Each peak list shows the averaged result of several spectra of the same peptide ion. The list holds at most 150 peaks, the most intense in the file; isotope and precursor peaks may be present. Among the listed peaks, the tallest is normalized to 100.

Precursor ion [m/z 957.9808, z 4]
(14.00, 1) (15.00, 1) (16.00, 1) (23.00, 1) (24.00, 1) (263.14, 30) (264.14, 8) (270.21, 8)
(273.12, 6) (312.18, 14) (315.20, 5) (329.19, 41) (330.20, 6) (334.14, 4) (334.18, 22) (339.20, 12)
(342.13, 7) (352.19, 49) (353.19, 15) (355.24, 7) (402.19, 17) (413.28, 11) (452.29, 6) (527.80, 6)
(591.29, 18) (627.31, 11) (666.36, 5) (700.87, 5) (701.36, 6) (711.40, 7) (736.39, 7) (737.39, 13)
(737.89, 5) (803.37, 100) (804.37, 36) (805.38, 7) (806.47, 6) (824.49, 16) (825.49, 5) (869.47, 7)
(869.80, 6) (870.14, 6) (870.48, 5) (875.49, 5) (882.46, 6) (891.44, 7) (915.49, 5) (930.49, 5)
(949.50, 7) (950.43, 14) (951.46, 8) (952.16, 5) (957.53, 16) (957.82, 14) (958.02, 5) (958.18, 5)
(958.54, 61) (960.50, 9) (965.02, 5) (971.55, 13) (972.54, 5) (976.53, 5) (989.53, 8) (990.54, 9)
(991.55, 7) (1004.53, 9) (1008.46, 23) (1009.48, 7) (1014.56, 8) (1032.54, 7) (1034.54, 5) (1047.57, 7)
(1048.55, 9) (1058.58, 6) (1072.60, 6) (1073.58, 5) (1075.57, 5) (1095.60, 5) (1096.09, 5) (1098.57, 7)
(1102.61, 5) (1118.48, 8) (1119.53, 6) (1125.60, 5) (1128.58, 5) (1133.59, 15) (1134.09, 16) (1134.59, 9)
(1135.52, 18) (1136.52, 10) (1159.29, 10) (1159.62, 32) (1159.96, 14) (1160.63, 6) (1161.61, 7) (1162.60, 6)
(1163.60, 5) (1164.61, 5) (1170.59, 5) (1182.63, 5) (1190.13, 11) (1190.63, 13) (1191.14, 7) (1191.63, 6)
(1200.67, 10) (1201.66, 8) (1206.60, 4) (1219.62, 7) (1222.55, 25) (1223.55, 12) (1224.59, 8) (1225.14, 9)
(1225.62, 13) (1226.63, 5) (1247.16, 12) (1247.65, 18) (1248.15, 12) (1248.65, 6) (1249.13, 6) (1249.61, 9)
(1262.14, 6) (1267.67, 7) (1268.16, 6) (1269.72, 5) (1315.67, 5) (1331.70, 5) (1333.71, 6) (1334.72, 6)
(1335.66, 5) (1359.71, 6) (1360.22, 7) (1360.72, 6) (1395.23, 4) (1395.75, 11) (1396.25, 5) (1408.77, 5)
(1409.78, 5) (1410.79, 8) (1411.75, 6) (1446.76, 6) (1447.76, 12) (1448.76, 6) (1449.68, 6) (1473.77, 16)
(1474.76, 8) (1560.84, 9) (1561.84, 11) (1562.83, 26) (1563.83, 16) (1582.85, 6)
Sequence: LPQLGTTIFTQMSALAQQHQAIN[Deamidated]LSQGFPDFDGPR, almost certain, 98%
Chemical formula: C170H262N46O53S | Calculated monoisotopic mass: 3827.8941 Da | Share of listed intensity explained: 33% | Bond coverage: 18 of 34 | Taxon: Escherichia coli
Peak identities: 329.19 y3+, 591.29 y5+, 803.37 y7+, 402.19 y7++, 950.43 y8+, 1135.52 y10+, 1222.55 y11+, 1170.59 y21++, 1249.61 y23++, 339.20 b3+, 452.29 b4+, 711.40 b7+, 824.49 b8+, 971.55 b9+, 1072.60 b10+, 1200.67 b11+, 1331.70 b12+, 1133.59 b21++, 1190.13 b22++, 1411.75 b26++, 806.47 b8-H2O+, 273.12 SQG internal, 330.20 y3+ isotope, 804.37 y7+ isotope, 805.38 y7+ 2nd isotope, 825.49 b8+ isotope, 972.54 b9+ isotope, 1134.09 b21++ isotope, 1134.59 b21++ 2nd isotope, 1136.52 y10+ isotope, 1190.63 b22++ isotope, 1191.14 b22++ 2nd isotope, 1191.63 b22++ 3rd isotope, 1201.66 b11+ isotope, 1223.55 y11+ isotope

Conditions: The origin of the sample is Escherichia coli. The data were collected using HCD fragmentation.